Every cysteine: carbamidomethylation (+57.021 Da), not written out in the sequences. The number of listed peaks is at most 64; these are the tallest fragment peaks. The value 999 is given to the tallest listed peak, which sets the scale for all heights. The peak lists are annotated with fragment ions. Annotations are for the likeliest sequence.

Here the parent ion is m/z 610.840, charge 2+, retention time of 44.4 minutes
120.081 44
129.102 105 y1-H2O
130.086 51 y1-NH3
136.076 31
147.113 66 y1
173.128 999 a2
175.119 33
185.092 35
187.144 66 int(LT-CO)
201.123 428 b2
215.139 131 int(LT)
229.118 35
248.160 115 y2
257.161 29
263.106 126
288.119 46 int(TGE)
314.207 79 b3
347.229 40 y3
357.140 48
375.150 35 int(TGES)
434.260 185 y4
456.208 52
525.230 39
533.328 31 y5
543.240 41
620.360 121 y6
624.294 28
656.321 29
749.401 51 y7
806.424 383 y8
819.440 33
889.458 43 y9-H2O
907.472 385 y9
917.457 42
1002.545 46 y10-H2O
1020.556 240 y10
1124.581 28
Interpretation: SILTGESVSVTK [0.99]
Molecular formula: C52H93N13O20
Theoretical neutral mass: 1219.6660 Da
Share of listed intensity explained: 84%
From protein: Sarcoplasmic/endoplasmic reticulum calcium ATPase 3 (ATP2A3, Q93084)

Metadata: The sample was prepared from Homo sapiens. Experimental condition: clinical group: histologically normal; time: adult; material: B cells; extract: basic reversed-phase peptide fractionation; method: basic reversed-phase fractionation, LTQ Orbitrap Elite; fraction: 07. The fragments were produced by HCD.